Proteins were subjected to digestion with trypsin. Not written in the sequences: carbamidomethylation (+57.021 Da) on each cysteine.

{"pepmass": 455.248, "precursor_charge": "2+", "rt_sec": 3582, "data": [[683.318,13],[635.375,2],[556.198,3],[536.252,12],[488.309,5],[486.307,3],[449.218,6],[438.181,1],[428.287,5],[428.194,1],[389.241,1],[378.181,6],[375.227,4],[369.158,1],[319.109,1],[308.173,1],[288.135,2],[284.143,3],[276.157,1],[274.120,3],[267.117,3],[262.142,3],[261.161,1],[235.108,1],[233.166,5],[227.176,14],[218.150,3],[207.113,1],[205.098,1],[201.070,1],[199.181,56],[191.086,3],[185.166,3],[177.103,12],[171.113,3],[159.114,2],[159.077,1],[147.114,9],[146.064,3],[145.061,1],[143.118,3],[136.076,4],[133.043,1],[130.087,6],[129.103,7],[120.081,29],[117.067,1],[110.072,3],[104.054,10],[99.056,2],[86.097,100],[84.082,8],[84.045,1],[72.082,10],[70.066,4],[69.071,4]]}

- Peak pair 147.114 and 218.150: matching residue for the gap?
  Taking the difference yields 71.036, in agreement with alanine (A), residue mass 71.037.

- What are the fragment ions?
  84.082 [Imm-K-NH3], 86.097 [Imm-L/I], 120.081 [Imm-F], 129.103 [y1-H2O], 130.087 [y1-NH3], 133.043 [Imm-C(cam)], 147.114 [y1], 159.077 [int SA], 199.181 [a2], 207.113 [int FS-CO], 218.150 [y2], 227.176 [b2], 233.166 [int LF-CO], 235.108 [int FS], 261.161 [int LF], 319.109 [int SAC], 378.181 [y3], 449.218 [y4], 536.252 [y5], 683.318 [y6]

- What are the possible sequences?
  ILFSACAK
Confidence: 0.99
Could also be: n/a

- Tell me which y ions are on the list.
  y1, y2, y3, y4, y5 and y6.

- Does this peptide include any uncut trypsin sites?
  Missed cleavages: none.

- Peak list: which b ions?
  b2.